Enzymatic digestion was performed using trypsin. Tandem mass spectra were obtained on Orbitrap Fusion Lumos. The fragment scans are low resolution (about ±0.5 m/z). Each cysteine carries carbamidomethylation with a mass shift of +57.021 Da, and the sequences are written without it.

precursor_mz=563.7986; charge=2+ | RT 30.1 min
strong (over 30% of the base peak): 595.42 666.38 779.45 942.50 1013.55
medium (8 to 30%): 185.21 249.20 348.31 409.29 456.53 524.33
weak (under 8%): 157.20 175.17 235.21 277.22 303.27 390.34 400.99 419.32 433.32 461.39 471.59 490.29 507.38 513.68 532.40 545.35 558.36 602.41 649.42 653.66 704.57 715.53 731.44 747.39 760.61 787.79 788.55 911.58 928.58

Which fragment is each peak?
y1: 175.17
y3: 409.29
y4: 524.33
y5: 595.42
y6: 666.38
y7: 779.45
y7^2: 390.34
y8: 942.50
y9: 1013.55
b2: 185.21
b3: 348.31
b4: 461.39
b5: 532.40
y4-17: 507.38
y6-17: 649.42
a4: 433.32

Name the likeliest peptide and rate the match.
IAYLAADYAR, probability 0.99

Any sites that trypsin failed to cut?
None.